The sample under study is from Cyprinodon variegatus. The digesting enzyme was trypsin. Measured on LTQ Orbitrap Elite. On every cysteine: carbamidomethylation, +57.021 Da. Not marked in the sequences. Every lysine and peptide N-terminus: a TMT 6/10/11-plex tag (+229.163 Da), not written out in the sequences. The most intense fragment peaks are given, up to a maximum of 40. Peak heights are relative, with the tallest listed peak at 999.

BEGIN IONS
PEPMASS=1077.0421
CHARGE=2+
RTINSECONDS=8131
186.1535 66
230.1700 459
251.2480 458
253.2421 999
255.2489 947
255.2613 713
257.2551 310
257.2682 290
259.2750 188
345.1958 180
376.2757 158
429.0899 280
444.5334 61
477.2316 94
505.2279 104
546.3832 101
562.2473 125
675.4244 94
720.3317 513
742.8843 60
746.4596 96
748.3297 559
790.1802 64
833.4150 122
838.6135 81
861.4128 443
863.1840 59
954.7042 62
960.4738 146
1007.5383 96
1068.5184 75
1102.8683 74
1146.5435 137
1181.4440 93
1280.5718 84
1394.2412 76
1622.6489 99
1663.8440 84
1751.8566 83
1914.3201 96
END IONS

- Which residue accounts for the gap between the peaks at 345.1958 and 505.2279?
  That is a gap of 160.0321, so it matches cysteine (C) with carbamidomethylation (residue mass 160.0306).

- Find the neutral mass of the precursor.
  Neutral mass: 2152.070 Da; formula: (m/z − 1.00728) × 2.

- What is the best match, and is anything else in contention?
  DCGWIVADCTAEGLK
Reliability: almost certain

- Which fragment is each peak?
  230.1700 = cleaved tag; 345.1958 = b(1); 376.2757 = y(1); 477.2316 = a(2); 505.2279 = b(2); 546.3832 = y(3); 562.2473 = b(3); 675.4244 = y(4); 720.3317 = a(4); 746.4596 = y(5); 748.3297 = b(4); 833.4150 = a(5); 861.4128 = b(5); 960.4738 = b(6); 1007.5383 = y(7); 1068.5184 = prec-NH3++; 1146.5435 = b(8)

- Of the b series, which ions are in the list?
  b1, b2, b3, b4, b5, b6 and b8.

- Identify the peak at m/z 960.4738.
  The ion at m/z 960.4738 is b(6), corresponding to the first 6 residues (DCGWIV), charge 1+.

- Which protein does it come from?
  Terpene cyclase/mutase family member (A0A3Q2GRI9), residues 449 to 463.

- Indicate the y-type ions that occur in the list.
  y1, y3, y4, y5 and y7.